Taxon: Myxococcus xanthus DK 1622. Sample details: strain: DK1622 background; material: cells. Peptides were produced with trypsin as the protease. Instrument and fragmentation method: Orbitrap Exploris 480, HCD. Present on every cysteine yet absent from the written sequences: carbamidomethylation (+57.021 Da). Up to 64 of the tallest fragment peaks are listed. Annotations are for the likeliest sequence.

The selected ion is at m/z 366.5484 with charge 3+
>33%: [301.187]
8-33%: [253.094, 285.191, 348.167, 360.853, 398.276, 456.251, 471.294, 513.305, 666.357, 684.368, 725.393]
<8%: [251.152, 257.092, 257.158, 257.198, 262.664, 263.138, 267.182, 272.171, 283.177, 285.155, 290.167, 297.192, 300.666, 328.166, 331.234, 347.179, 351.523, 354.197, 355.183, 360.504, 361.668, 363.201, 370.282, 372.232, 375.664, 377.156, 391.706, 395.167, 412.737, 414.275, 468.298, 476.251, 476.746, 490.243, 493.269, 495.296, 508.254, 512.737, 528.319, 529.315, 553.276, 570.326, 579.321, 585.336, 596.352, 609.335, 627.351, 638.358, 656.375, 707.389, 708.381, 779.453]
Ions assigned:
  301.187 y3
  414.275 y4
  471.294 y5
  528.319 y6
  585.336 y7
  285.191 b3
  398.276 b4
  513.305 b5
  257.158 b5++
  570.326 b6
  627.351 b7
  684.368 b8
  283.177 y3-H2O
  267.182 b3-H2O
  495.296 b5-H2O
  609.335 b7-H2O
  666.357 b8-H2O
  779.453 b9-H2O
  257.198 a3
  370.282 a4
  656.375 a8
  285.155 int GGGL
Top candidate: KGVLDGGGLPGK
Chance of being right: 99%
Formula: C48H84N14O15
Calculated monoisotopic mass: 1096.6241 Da
Mass error: -0.6 ppm
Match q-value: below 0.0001
Organism: Myxococcus xanthus
Observed mass: 1096.623 Da